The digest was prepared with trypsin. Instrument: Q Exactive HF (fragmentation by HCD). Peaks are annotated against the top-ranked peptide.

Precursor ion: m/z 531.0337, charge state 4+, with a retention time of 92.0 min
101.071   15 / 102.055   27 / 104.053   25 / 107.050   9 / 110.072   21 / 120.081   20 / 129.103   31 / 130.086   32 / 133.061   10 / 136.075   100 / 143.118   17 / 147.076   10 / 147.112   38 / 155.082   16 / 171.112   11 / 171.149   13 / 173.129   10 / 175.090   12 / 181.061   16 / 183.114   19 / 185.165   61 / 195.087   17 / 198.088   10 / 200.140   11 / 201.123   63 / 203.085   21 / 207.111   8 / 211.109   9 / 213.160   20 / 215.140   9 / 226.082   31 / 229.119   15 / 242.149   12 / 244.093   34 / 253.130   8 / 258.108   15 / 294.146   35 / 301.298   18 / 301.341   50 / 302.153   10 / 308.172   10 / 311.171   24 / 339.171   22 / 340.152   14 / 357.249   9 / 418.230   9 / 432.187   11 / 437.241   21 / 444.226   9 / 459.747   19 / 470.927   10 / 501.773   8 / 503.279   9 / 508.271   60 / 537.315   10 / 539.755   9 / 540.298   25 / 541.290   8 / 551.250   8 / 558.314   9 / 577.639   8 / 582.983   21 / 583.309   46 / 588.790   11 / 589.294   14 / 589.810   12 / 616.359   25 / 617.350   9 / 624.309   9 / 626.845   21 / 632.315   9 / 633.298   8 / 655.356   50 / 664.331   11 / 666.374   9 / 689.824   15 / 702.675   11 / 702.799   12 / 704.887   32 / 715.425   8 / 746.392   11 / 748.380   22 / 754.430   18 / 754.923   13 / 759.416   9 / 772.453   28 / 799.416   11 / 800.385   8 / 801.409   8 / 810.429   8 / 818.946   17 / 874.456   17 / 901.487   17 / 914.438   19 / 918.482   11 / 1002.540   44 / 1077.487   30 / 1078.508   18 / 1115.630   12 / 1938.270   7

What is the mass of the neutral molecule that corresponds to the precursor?
From (m/z − 1.00728) × 4 we get 2120.106 Da.

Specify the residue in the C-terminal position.
Lysine (K).

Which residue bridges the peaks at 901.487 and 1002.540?
Here the gap is 101.053, a match for threonine (T) with its residue mass of 101.048.

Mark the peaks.
147.112 is y1 +K; 357.249 is y3 +PL; 616.359 is y5 +CR; 715.425 is y6 +V; 772.453 is y7 +G; 901.487 is y8 +E; 1002.540 is y9 +T; 501.773 is y9^2; 1115.630 is y10 +I; 558.314 is y10^2; 626.845 is y11^2 +H; 418.230 is y11^3; 655.356 is y12^2 +G; 437.241 is y12^3; 704.887 is y13^2 +V; 754.430 is y14^2 +V; 503.279 is y14^3; 818.946 is y15^2 +E; 244.093 is b2 +EN; 129.103 is y1-H2O; 130.086 is y1-NH3; 810.429 is y15-NH3^2; 874.456 is y16-NH3^2; 226.082 is b2-H2O; 339.171 is b3-H2O; 340.152 is b3-NH3; 102.055 is a1; 308.172 is int GHI; 101.071 is imm. Q; 110.072 is imm. H

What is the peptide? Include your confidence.
ENIQEVVGHITEGVCRPLK, 99%

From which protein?
Conserved oligomeric Golgi complex subunit 6 (Cog6, Q8R3I3), residues 340 to 358.